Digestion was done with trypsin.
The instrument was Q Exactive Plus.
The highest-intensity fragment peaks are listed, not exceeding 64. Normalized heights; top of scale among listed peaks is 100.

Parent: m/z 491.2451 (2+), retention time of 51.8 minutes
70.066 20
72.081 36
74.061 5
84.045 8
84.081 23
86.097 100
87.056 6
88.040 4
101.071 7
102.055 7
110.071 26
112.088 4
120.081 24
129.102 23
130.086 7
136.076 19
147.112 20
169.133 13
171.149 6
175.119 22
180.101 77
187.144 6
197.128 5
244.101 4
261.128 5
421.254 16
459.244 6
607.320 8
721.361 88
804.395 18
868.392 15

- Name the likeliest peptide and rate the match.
  LM[Oxidation]NDAFVR [0.99]

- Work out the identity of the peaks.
  72.081 imm V, 86.097 imm L/I, 87.056 imm N, 88.040 imm D, 112.088 imm R-NH3, 120.081 imm F, 175.119 y1, 197.128 b2-CH4SO, 261.128 b2, 421.254 y3, 459.244 precursor-CH4SO^2, 607.320 y5, 721.361 y6, 804.395 y7-CH4SO, 868.392 y7

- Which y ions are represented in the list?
  y1, y3, y5, y6 and y7.

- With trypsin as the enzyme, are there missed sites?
  No site was missed.